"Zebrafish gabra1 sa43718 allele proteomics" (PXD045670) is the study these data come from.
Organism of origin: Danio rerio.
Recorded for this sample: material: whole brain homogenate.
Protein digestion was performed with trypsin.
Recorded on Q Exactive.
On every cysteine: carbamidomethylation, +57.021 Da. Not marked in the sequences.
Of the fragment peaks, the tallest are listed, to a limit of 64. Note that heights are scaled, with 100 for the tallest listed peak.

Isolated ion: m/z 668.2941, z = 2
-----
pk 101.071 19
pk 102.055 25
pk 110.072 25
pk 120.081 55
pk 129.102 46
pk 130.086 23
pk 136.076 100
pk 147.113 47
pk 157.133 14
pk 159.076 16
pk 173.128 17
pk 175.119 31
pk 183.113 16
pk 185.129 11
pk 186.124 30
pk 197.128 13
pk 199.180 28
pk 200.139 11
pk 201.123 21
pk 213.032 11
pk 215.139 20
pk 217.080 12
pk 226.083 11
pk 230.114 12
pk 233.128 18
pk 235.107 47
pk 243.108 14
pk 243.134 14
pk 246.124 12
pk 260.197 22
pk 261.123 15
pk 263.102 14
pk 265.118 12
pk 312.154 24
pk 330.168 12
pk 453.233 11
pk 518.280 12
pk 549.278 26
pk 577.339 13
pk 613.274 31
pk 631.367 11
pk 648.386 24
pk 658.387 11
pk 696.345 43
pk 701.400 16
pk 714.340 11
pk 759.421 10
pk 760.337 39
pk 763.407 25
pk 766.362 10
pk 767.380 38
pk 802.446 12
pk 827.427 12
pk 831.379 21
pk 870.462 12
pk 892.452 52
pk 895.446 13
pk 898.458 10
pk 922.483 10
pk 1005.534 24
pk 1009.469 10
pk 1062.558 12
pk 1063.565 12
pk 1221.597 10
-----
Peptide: DFNQAFGFM[+15.9949]SR (confidence 0.99)
Mods: oxidation on M9
Formula: C59H82N16O18S
Theoretical neutral mass: 1334.5714 Da
Error: +1.7 ppm
Bond coverage: 5 of 10
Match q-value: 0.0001
From protein: Pterin-4-alpha-carbinolamine dehydratase (pcbd1, Q6PBI6)
Residues: 42-52
Taxon: Danio rerio
Observed mass: 1334.574 Da
Peak labels:
-----
pk 101.071 19 = Imm-Q
pk 102.055 25 = n/a
pk 110.072 25 = n/a
pk 120.081 55 = Imm-F
pk 129.102 46 = n/a
pk 130.086 23 = n/a
pk 136.076 100 = n/a
pk 147.113 47 = n/a
pk 157.133 14 = n/a
pk 159.076 16 = n/a
pk 173.128 17 = n/a
pk 175.119 31 = y1
pk 183.113 16 = n/a
pk 185.129 11 = n/a
pk 186.124 30 = n/a
pk 197.128 13 = n/a
pk 199.180 28 = n/a
pk 200.139 11 = n/a
pk 201.123 21 = n/a
pk 213.032 11 = n/a
pk 215.139 20 = n/a
pk 217.080 12 = n/a
pk 226.083 11 = n/a
pk 230.114 12 = n/a
pk 233.128 18 = n/a
pk 235.107 47 = a2
pk 243.108 14 = n/a
pk 243.134 14 = n/a
pk 246.124 12 = n/a
pk 260.197 22 = n/a
pk 261.123 15 = n/a
pk 263.102 14 = b2
pk 265.118 12 = n/a
pk 312.154 24 = n/a
pk 330.168 12 = n/a
pk 453.233 11 = n/a
pk 518.280 12 = n/a
pk 549.278 26 = y5-CH4SO
pk 577.339 13 = n/a
pk 613.274 31 = y5
pk 631.367 11 = n/a
pk 648.386 24 = n/a
pk 658.387 11 = n/a
pk 696.345 43 = y6-CH4SO
pk 701.400 16 = n/a
pk 714.340 11 = n/a
pk 759.421 10 = n/a
pk 760.337 39 = y6
pk 763.407 25 = n/a
pk 766.362 10 = n/a
pk 767.380 38 = y7-CH4SO
pk 802.446 12 = n/a
pk 827.427 12 = n/a
pk 831.379 21 = y7
pk 870.462 12 = n/a
pk 892.452 52 = n/a
pk 895.446 13 = n/a
pk 898.458 10 = n/a
pk 922.483 10 = n/a
pk 1005.534 24 = n/a
pk 1009.469 10 = n/a
pk 1062.558 12 = n/a
pk 1063.565 12 = n/a
pk 1221.597 10 = n/a
-----